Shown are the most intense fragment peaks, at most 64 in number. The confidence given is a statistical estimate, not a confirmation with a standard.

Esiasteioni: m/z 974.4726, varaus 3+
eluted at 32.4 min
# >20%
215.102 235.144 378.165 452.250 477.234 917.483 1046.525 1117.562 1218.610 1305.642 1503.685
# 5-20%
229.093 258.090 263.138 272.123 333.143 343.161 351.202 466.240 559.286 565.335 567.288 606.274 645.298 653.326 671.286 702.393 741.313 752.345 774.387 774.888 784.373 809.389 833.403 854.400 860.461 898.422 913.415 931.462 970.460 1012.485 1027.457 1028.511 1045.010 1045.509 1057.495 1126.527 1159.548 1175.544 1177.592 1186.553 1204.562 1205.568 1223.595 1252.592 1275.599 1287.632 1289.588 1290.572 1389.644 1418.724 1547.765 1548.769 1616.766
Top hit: DVYVENIHSFANNISTAEGGTHLTGFK
Confidence: 0.99
Precursor mass error: -1.1 ppm
Share of listed intensity explained: 73%
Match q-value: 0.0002
Observed mass: 2920.396 Da
Residues the ladder does not order: D1-V2, N6-I7, G20-T21, G25-K27
Annotation: b2 at 215.102, int. NN at 229.093, int. VY-CO at 235.144, int. VY at 263.138, int. VEN at 343.161, y3 at 351.202, b3 at 378.165, y4 at 452.250, b4 at 477.234, y11(2+) at 559.286, y5 at 565.335, b5 at 606.274, y13(2+) at 653.326, y6 at 702.393, b13(2+) at 752.345, b7 at 833.403, y8 at 860.461, y9 at 917.483, b8 at 970.460, y10-H2O at 1028.511, y20(2+) at 1045.010, y20(2+) isotope at 1045.509, y10 at 1046.525, b9 at 1057.495, y11 at 1117.562, b10-H2O at 1186.553, b10 at 1204.562, b10 isotope at 1205.568, y12 at 1218.610, b11 at 1275.599, y13-H2O at 1287.632, y13 at 1305.642, b12 at 1389.644, y14 at 1418.724, b13 at 1503.685, b14 at 1616.766

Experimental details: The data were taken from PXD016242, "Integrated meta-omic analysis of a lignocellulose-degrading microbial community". Sample details: organism: SEM1b microbial consortium (Ruminiclostridium thermocellum, Coprothermobacter proteolyticus, Methanothermobacter thermautotrophicus and others); material: cells from culture; medium: spruce cellulose medium; time: 13 h. Proteolysis: trypsin. Instrument = Q Exactive; fragmentation = HCD.